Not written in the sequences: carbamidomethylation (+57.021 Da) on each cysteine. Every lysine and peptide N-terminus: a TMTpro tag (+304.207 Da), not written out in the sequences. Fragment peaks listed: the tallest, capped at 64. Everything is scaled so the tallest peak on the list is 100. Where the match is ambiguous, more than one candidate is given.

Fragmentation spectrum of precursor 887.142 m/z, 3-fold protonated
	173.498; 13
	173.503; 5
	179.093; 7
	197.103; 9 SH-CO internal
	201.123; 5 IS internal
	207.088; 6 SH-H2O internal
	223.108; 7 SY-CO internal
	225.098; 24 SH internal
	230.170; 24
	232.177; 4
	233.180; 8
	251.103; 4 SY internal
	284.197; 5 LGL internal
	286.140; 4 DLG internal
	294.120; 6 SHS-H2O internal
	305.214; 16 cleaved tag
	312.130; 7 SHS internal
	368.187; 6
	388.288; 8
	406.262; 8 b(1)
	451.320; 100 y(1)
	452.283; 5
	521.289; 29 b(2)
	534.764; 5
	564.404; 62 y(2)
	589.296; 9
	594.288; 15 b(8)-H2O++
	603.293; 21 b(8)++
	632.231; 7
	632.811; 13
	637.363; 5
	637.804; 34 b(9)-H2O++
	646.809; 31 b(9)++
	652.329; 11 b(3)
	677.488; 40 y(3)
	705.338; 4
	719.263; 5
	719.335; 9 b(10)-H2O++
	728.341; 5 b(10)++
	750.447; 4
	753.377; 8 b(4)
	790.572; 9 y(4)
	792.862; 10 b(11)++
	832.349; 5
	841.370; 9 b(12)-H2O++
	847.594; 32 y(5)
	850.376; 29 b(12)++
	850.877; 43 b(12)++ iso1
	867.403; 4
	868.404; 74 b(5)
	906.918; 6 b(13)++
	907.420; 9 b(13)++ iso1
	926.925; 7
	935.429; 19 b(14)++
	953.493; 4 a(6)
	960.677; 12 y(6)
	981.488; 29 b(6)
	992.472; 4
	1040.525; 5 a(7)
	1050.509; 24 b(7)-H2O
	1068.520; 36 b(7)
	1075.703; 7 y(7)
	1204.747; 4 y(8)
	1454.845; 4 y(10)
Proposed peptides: {"TDMTDISHSYEDLGLLLK": 0.99}
Modified residues: only the fixed ones
Theoretical neutral mass: 2658.4072 Da
Share of listed intensity explained: 85%
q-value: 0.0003
Measured neutral mass: 2658.404 Da

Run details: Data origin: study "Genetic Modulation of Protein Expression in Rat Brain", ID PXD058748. Derived from Rattus norvegicus. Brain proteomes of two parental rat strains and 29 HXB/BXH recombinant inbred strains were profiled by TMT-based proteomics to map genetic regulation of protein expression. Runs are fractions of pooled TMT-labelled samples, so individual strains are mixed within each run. Conditions of this sample: material: whole brain. Peptides were generated by digestion with trypsin. Recorded with HCD fragmentation (instrument: Orbitrap Fusion).